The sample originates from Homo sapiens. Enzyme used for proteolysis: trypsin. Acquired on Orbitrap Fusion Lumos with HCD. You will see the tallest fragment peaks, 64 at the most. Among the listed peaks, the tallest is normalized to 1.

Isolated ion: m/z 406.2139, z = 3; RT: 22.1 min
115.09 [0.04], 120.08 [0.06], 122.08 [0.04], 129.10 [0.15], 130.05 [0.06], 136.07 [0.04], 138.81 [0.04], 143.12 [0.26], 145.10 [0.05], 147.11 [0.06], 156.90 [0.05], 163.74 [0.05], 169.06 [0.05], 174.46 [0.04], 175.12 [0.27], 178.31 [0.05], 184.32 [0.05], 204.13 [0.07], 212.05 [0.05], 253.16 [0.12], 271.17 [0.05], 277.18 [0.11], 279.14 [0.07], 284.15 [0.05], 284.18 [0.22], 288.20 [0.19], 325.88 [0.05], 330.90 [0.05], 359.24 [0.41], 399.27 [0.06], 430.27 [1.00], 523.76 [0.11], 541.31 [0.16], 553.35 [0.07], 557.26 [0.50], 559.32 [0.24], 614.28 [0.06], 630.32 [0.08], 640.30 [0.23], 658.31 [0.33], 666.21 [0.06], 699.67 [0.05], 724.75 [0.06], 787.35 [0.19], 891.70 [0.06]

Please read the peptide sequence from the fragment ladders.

Taking the precursor at m/z 406.2139 with its charge of 3+, we get a neutral mass of 1215.620 Da.

y series read C-terminus first; origin at water plus a proton (19.018):
y1 175.12: +156.10 = R
y2 288.20: +113.08 = L/I
y3 359.24: +71.04 = A
y4 430.27: +71.03 = A
y5 559.32: +129.05 = E
Step from the last y ion to MH+: 657.31 = a gap that this step does not resolve

b series | from N-terminus | start H+ (1.007):
b? 557.26: +556.25 = a gap that this step does not resolve
b? 658.31: +101.05 = T
b? 787.35: +129.04 = E

The steps fix <556.25>TEAALR, where a mass stands for residues that they leave open. L = Leu or Ile.

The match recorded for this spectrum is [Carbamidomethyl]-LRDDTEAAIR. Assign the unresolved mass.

[Carbamidomethyl]-LRDD accounts for the 556.25 gap (calc. 556.261).
The whole peptide comes to 1215.621 Da, against 1215.620 measured.

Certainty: 85%
Assigned peaks: a1 143.12, y1 175.12, y2-17 271.17, b4^2 279.14, y2 288.20, y3 359.24, y4 430.27, y9^2 523.76, y5-18 541.31, b4 557.26, y5 559.32, a5 630.32, b5-18 640.30, b5 658.31, b6 787.35